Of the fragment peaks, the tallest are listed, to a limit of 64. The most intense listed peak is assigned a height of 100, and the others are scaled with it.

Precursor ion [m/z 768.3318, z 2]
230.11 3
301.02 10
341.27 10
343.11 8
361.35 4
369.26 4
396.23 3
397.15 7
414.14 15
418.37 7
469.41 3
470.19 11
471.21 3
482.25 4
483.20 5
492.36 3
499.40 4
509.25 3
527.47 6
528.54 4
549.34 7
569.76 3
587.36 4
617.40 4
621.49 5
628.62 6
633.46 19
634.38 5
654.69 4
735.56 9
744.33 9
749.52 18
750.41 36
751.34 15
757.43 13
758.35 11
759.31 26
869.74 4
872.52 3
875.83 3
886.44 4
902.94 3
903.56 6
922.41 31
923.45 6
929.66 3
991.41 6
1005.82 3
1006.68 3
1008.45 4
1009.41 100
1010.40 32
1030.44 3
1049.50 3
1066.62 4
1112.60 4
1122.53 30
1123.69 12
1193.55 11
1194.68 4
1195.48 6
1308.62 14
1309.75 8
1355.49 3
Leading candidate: INDALSC(+57.02)EYEC(+57.02)R(+6.02)
Assignment confidence: confident, 99%
Lower-ranked matches: none in contention
Modified residues: carbamidomethylation on C7, carbamidomethylation on C11 and a heavy SILAC label on R12
Elemental formula: C55[13C]6H96N18O24S2
Precursor error: +0.2 ppm
Intensity explained: 67%
Organism: Homo sapiens
Order not shown by the fragments: I1-N2, C7-E8
Peak labels:
230.11 3 none
301.02 10 none
341.27 10 y2
343.11 8 b3
361.35 4 none
369.26 4 none
396.23 3 b4-H2O
397.15 7 b4-NH3
414.14 15 b4
418.37 7 none
469.41 3 none
470.19 11 y3
471.21 3 y3 13C
482.25 4 none
483.20 5 none
492.36 3 none
499.40 4 a5
509.25 3 b5-H2O
527.47 6 b5
528.54 4 none
549.34 7 none
569.76 3 none
587.36 4 none
617.40 4 none
621.49 5 none
628.62 6 none
633.46 19 y4
634.38 5 y4 13C
654.69 4 none
735.56 9 none
744.33 9 y5-H2O
749.52 18 none
750.41 36 none
751.34 15 none
757.43 13 b7-NH3
758.35 11 none
759.31 26 prec-H2O²⁺
869.74 4 none
872.52 3 none
875.83 3 none
886.44 4 b8-NH3
902.94 3 none
903.56 6 b8
922.41 31 y6
923.45 6 y6 13C
929.66 3 none
991.41 6 y7-H2O
1005.82 3 none
1006.68 3 none
1008.45 4 none
1009.41 100 y7
1010.40 32 y7 13C
1030.44 3 none
1049.50 3 b9-NH3
1066.62 4 b9
1112.60 4 none
1122.53 30 y8
1123.69 12 y8 13C
1193.55 11 y9
1194.68 4 y9 13C
1195.48 6 b10
1308.62 14 y10
1309.75 8 y10 13C
1355.49 3 b11

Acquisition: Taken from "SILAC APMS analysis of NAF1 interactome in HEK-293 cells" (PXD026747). The sample under study is from Homo sapiens. Affinity purification of GFP-tagged H/ACA RNP proteins (NAF1, NHP2, GAR1) from inducible HEK293 cells with SILAC labelling against control cells without the tagged protein. The aim is to map the interactome and the assembly intermediates of box H/ACA RNPs. SILAC (light/medium/heavy) GFP-Trap IP, SDS-PAGE, ten gel slices, in-gel trypsin digestion, nanoLC on LTQ Orbitrap Elite, CID in ion trap. Sample details: strain: Flp-In T-REx 293; material: cells; time: 3 h induction. Enzyme used for proteolysis: trypsin. The instrument used was LTQ Orbitrap Elite. Fragment m/z values are accurate only to about 0.5.